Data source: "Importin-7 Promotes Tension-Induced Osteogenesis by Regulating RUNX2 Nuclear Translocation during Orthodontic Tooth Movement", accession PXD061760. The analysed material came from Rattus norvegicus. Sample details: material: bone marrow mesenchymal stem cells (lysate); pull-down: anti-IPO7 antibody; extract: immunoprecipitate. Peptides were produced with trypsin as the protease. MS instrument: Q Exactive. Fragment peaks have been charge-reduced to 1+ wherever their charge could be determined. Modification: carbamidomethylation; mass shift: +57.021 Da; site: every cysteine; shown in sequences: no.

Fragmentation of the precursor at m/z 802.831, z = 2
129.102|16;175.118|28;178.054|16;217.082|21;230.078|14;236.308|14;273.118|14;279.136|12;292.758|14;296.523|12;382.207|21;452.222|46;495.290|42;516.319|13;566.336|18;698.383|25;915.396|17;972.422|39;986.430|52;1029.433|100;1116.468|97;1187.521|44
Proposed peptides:
1. TDGGSASGGGYQDGGYR, 0.99
Chemical formula: C64H93N21O28
Calculated monoisotopic mass: 1603.6499 Da
Cleavages seen: 8 of 16
Peaks accounted for: {"y1": 175.118, "b2": 217.082, "int. DGG": 230.078, "int. GGSA": 273.118, "y4": 452.222, "y8": 915.396, "y9": 972.422, "y10": 1029.433, "y11": 1116.468, "y12": 1187.521}